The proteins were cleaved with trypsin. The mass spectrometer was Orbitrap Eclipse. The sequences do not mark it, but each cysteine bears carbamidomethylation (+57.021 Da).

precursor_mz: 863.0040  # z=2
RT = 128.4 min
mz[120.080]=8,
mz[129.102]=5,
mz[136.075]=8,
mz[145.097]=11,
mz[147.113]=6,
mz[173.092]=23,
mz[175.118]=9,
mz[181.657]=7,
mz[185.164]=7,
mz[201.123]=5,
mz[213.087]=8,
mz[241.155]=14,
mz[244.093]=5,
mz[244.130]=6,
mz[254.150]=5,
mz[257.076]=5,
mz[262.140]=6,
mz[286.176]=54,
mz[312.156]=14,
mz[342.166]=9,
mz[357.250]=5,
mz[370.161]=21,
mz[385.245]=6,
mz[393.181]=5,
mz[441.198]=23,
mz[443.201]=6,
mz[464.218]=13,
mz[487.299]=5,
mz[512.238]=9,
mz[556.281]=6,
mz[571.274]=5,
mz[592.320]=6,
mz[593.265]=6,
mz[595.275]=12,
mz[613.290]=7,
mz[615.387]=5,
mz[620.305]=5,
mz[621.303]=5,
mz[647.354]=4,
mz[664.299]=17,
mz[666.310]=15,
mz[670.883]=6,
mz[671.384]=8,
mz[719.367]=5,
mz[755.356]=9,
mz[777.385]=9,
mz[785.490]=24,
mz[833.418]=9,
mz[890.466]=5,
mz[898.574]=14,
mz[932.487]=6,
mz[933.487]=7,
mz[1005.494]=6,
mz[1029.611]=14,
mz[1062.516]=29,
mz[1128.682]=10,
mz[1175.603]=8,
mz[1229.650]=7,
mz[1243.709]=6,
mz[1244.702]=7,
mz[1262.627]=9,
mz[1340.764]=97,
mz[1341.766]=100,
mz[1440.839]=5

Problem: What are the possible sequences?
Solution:
  TAIVPDVMLGIVEVLR	0.99

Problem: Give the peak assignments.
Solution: a2 145.097, b2 173.092, y1 175.118, b3 286.176, int. VPD 312.156, a4 357.250, b4 385.245, int. PDVML 556.281, y5 615.387, y12^2 670.883, y12^2 isotope 671.384, y7 785.490, y8 898.574, y9 1029.611, y10 1128.682, y11 1243.709, y11 isotope 1244.702, y12 1340.764, y12 isotope 1341.766

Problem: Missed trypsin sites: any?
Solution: Missed cleavages: none.

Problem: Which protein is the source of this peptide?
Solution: Putative cystathionine beta-lyase (Rv2294, P9WQ83), residues 89 to 104.

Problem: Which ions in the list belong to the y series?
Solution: y1, y5, y7, y8, y9, y10, y11 and y12.

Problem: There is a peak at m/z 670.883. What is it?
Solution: That peak, m/z 670.883, is y12^2: the last 12 residues (PDVMLGIVEVLR), charge 2+.